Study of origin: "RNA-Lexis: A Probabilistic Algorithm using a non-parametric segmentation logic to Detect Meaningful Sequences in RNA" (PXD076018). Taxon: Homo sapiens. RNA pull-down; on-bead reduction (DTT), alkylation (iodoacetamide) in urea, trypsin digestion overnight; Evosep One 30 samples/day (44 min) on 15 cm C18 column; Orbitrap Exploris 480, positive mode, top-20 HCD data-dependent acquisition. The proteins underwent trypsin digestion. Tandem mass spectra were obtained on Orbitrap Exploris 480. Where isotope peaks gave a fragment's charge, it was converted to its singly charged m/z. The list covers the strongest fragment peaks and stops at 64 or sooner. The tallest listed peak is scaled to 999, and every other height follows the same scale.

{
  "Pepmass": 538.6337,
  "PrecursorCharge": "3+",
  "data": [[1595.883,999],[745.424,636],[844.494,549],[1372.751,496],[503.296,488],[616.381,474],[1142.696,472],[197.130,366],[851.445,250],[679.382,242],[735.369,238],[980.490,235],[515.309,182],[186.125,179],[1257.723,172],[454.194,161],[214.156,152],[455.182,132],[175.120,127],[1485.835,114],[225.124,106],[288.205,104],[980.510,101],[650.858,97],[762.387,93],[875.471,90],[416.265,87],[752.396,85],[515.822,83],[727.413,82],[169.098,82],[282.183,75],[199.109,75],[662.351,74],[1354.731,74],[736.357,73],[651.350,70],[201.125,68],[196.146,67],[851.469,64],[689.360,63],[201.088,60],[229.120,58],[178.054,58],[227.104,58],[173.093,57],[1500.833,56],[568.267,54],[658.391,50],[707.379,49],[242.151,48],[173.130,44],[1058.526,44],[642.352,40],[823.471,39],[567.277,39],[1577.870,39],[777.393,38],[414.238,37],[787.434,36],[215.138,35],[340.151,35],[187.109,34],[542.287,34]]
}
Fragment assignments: 175.120 -> y1, 288.205 -> y2, 416.265 -> y3, 503.296 -> y4, 616.381 -> y5, 745.424 -> y6, 844.494 -> y7, 515.309 -> y8++, 1142.696 -> y9, 1257.723 -> y10, 1372.751 -> y11, 1485.835 -> y12, 242.151 -> b2, 727.413 -> y6-H2O, 414.238 -> y7-NH3++, 1354.731 -> y11-H2O, 225.124 -> b2-NH3, 340.151 -> b3-NH3, 454.194 -> b4-H2O, 455.182 -> b4-NH3, 567.277 -> b5-H2O, 568.267 -> b5-NH3, 752.396 -> b6-H2O, 851.469 -> b7-H2O, 980.510 -> b8-H2O, 214.156 -> a2, 173.130 -> internal LS-CO, 201.125 -> internal LS, 229.120 -> internal LD
Candidates:
1) QLDDLK(cam)VELSQLR - strong
Elemental formula: C69H120N20O24
Precursor error: +0.5 ppm
Explained intensity: 56%
Bond coverage: 12 of 12
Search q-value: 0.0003
Measured neutral mass: 1612.879 Da
Order not fixed by the main ion series: none